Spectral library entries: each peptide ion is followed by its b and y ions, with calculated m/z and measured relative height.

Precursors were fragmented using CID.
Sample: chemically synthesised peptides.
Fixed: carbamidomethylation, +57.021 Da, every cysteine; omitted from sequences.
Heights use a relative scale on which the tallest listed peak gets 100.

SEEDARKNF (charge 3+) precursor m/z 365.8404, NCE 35
166.086 0.9 (y1)
217.082 19.3 (b2)
280.129 0.2 (y2)
282.666 0.3 (y4 2+)
318.185 100.0 (y5 2+)
344.648 3.7 (b6 2+)
346.124 1.7 (b3)
375.698 1.8 (y6 2+)
408.224 0.5 (y3)
440.220 57.7 (y7 2+)
461.151 21.8 (b4)
465.717 1.0 (b8 2+)
504.741 9.1 (y8 2+)
532.189 0.1 (b5)
635.362 0.1 (y5)
750.389 0.1 (y6)
816.385 0.1 (b7)

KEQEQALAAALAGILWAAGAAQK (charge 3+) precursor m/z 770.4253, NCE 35
258.127 6.4 (b4 2+)
258.145 6.4 (b2)
275.171 12.2 (y2)
346.208 24.0 (y3)
386.203 2.9 (b3)
401.714 2.3 (y8 2+)
414.217 2.1 (b7 2+)
417.246 36.0 (y4)
449.735 6.1 (b8 2+)
458.256 6.9 (y9 2+)
474.267 84.1 (y5)
485.254 2.6 (b9 2+)
514.798 4.7 (y10 2+)
515.246 6.2 (b4)
520.772 4.8 (b10 2+)
543.309 8.7 (y11 2+)
545.304 42.8 (y6)
578.827 1.0 (y12 2+)
612.833 21.9 (b12 2+)
616.341 33.4 (y7)
635.369 100.0 (y13 2+)
641.344 30.4 (b13 2+)
643.305 14.3 (b5)
670.888 9.3 (y14 2+)
697.886 55.5 (b14 2+)
706.406 11.5 (y15 2+)
714.342 77.3 (b6)
754.428 66.2 (b15 2+)
798.467 5.7 (y17 2+)
802.421 71.2 (y8)
827.426 10.6 (b7)
833.986 4.1 (y18 2+)
847.467 43.5 (b16 2+)
882.986 55.1 (b17 2+)
898.463 8.2 (b8)
915.505 17.4 (y9)
918.504 91.9 (b18 2+)
947.015 94.1 (b19 2+)
962.536 10.0 (y20 2+)
969.500 12.4 (b9)
1018.052 35.2 (b21 2+)
1026.565 11.8 (y21 2+)
1028.589 7.1 (y10)
1040.537 4.4 (b10)
1082.081 67.8 (b22 2+)
1085.610 10.4 (y11)
1153.621 4.2 (b11)
1156.647 7.8 (y12)
1224.658 2.3 (b12)
1269.731 2.2 (y13)
1281.680 2.2 (b13)
1411.806 2.9 (y15)

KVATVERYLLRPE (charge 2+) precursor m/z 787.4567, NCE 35
228.171 1.3 (b2)
245.113 9.3 (y2)
299.208 3.5 (b3)
400.255 1.7 (b4)
401.214 8.0 (y3)
473.777 12.4 (y7 2+)
474.269 12.4 (b8 2+)
499.324 4.3 (b5)
514.298 8.4 (y4)
530.811 3.6 (b9 2+)
538.298 2.8 (y8 2+)
587.353 9.9 (b10 2+)
587.833 9.9 (y9 2+)
627.382 11.9 (y5)
628.366 12.5 (b6)
638.356 6.6 (y10 2+)
665.404 100.0 (b11 2+)
673.875 23.4 (y11 2+)
713.930 18.4 (b12 2+)
723.409 45.3 (y12 2+)
790.446 7.0 (y6)
946.547 32.9 (y7)
947.531 14.0 (b8)
1060.615 19.8 (b9)
1075.589 2.5 (y8)
1173.699 18.4 (b10)
1174.658 10.5 (y9)
1275.706 0.9 (y10)
1329.800 22.2 (b11)
1346.743 1.8 (y11)
1426.853 0.2 (b12)
1445.811 0.3 (y12)

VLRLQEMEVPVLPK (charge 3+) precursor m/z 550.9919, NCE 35
185.134 4.3 (b3 2+)
213.160 3.0 (b2)
244.166 40.7 (y2)
277.189 38.6 (y5 2+)
305.705 4.6 (b5 2+)
326.723 13.4 (y6 2+)
357.250 16.9 (y3)
369.261 6.5 (b3)
370.227 22.0 (b6 2+)
391.245 4.5 (y7 2+)
435.747 54.2 (b7 2+)
456.318 21.7 (y4)
456.765 21.7 (y8 2+)
482.345 4.2 (b4)
500.268 100.0 (b8 2+)
521.286 6.1 (y9 2+)
553.371 3.0 (y5)
585.315 2.4 (y10 2+)
598.329 5.6 (b10 2+)
610.404 18.1 (b5)
641.857 4.1 (y11 2+)
647.863 15.1 (b11 2+)
652.439 62.9 (y6)
704.405 23.6 (b12 2+)
719.908 52.6 (y12 2+)
739.446 29.6 (b6)
752.931 3.0 (b13 2+)
776.450 11.1 (y13 2+)
781.482 72.1 (y7)
870.487 11.1 (b7)
912.522 11.6 (y8)
999.529 29.0 (b8)
1041.565 4.8 (y9)
1098.598 15.7 (b9)

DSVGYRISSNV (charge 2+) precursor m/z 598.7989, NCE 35
203.066 3.1 (b2)
232.129 6.6 (y2)
302.135 6.8 (b3)
319.161 14.8 (y3)
338.193 3.2 (y6 2+)
359.156 6.5 (b4)
396.206 3.6 (b7 2+)
406.193 12.7 (y4)
419.725 6.3 (y7 2+)
439.722 6.0 (b8 2+)
448.235 6.5 (y8 2+)
483.238 30.7 (b9 2+)
497.769 26.5 (y9 2+)
519.277 17.4 (y5)
522.219 29.3 (b5)
540.259 100.0 (b10 2+)
675.378 22.4 (y6)
678.321 17.5 (b6)
791.405 29.1 (b7)
838.442 23.2 (y7)
878.437 45.7 (b8)
895.463 48.3 (y8)
965.469 14.3 (b9)
994.532 4.0 (y9)
1079.512 8.2 (b10)
1081.564 4.1 (y10)

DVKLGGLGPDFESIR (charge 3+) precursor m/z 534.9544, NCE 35
172.102 0.1 (b3 2+)
175.119 1.5 (y1)
188.121 0.7 (y3 2+)
215.103 7.3 (b2)
252.642 0.2 (y4 2+)
285.666 0.2 (b6 2+)
288.203 2.5 (y2)
326.177 4.0 (y5 2+)
342.208 1.2 (b7 2+)
343.198 3.5 (b3)
370.719 7.1 (b8 2+)
375.235 16.1 (y3)
419.245 1.3 (b9 2+)
432.217 100.0 (y7 2+)
456.282 3.2 (b4)
460.727 72.2 (y8 2+)
476.759 8.8 (b10 2+)
504.278 18.4 (y4)
513.303 3.2 (b5)
517.269 3.8 (y9 2+)
545.780 4.2 (y10 2+)
550.293 6.3 (b11 2+)
570.325 3.2 (b6)
574.291 7.8 (y11 2+)
614.814 8.7 (b12 2+)
630.833 23.1 (y12 2+)
651.346 13.5 (y5)
658.330 2.1 (b13 2+)
683.409 22.4 (b7)
694.880 90.4 (y13 2+)
714.872 2.3 (b14 2+)
740.430 30.3 (b8)
744.414 0.3 (y14 2+)
766.373 6.0 (y6)
863.426 12.2 (y7)
920.447 4.1 (y8)
952.510 3.1 (b10)
1033.531 0.1 (y9)
1099.578 0.3 (b11)

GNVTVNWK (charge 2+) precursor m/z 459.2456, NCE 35
147.113 1.0 (y1)
172.072 27.1 (b2)
271.140 25.0 (b3)
324.179 0.7 (y5 2+)
333.192 6.1 (y2)
372.188 10.5 (b4)
373.713 8.6 (y6 2+)
430.735 1.6 (y7 2+)
447.235 23.2 (y3)
471.256 3.7 (b5)
546.303 42.7 (y4)
585.299 2.5 (b6)
647.351 100.0 (y5)
746.420 27.7 (y6)
771.378 1.4 (b7)
860.462 0.1 (y7)

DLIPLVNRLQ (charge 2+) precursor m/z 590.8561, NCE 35
229.118 15.6 (b2)
260.160 1.1 (y2)
315.190 0.1 (y5 2+)
342.202 18.8 (b3)
371.732 0.1 (y6 2+)
416.262 0.8 (y3)
420.259 100.0 (y7 2+)
439.255 0.4 (b4)
461.279 0.3 (b8 2+)
476.801 9.9 (y8 2+)
517.821 1.0 (b9 2+)
530.305 6.9 (y4)
552.339 1.4 (b5)
629.373 4.6 (y5)
651.408 4.6 (b6)
742.457 1.1 (y6)
765.451 0.8 (b7)
839.510 84.0 (y7)
921.552 2.4 (b8)
952.594 0.6 (y8)
1034.636 6.4 (b9)

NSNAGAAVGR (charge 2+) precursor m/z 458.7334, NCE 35
175.119 13.1 (y1)
202.082 38.6 (b2)
232.140 41.5 (y2)
265.656 0.4 (y6 2+)
301.174 2.8 (y7 2+)
316.125 16.2 (b3)
331.209 28.4 (y3)
358.196 6.7 (y8 2+)
387.162 81.1 (b4)
402.246 59.2 (y4)
473.283 16.3 (y5)
515.221 16.0 (b6)
530.305 100.0 (y6)
586.258 7.9 (b7)
601.342 54.5 (y7)
685.326 15.4 (b8)
715.385 52.1 (y8)
742.348 2.2 (b9)
802.417 3.1 (y9)

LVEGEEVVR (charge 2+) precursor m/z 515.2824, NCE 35
175.119 2.8 (y1)
213.160 26.7 (b2)
251.653 0.1 (y4 2+)
274.187 8.5 (y2)
316.174 0.3 (y5 2+)
342.202 7.3 (b3)
373.256 3.9 (y3)
399.224 1.8 (b4)
409.206 10.8 (y7 2+)
458.740 4.9 (y8 2+)
502.298 7.3 (y4)
528.266 2.7 (b5)
631.341 4.4 (y5)
657.309 2.2 (b6)
688.362 28.6 (y6)
756.377 3.6 (b7)
817.405 100.0 (y7)
855.446 3.8 (b8)
916.473 2.5 (y8)